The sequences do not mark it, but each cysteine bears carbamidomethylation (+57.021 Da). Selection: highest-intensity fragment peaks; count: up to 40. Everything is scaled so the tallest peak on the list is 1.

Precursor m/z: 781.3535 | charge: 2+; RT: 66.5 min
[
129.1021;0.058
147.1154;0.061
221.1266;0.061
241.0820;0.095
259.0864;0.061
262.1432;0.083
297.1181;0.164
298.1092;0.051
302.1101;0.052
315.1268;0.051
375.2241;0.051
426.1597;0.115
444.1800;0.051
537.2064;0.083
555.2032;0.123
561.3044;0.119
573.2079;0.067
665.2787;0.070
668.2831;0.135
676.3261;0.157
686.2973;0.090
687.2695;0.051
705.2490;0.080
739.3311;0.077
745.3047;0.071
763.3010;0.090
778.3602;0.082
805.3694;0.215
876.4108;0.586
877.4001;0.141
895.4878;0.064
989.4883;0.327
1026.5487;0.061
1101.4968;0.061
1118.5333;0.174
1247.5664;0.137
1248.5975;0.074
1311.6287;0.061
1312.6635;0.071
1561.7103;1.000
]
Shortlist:
* EGQEEIAEDWLDK [0.99]
Theoretical neutral mass: 1560.6944 Da
Error: -1.2 ppm
Share of listed intensity explained: 58%
Bonds covered: 10 of 12
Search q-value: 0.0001
Precursor neutral mass: 1560.692 Da
Order taken from the database: E1-Q3
Peak labels: 129.1021 y(1)-H2O; 147.1154 y(1); 262.1432 y(2); 297.1181 b(3)-H2O; 298.1092 b(3)-NH3; 302.1101 int DW; 315.1268 b(3); 375.2241 y(3); 426.1597 b(4)-H2O; 444.1800 b(4); 555.2032 b(5)-H2O; 561.3044 y(4); 573.2079 b(5); 668.2831 b(6)-H2O; 676.3261 y(5); 686.2973 b(6); 739.3311 b(7)-H2O; 805.3694 y(6); 876.4108 y(7); 989.4883 y(8); 1101.4968 y(9)-NH3; 1118.5333 y(9); 1247.5664 y(10)

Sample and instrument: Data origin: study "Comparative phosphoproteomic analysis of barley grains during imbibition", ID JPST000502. Conditions of this sample: organism: Hordeum vulgare; strain: Golden Promise; material: embryo; extract: phosphopeptide enrichment (HAMMOC, titania). Protein cleavage by trypsin. What were the spectra measured on? TripleTOF 5600.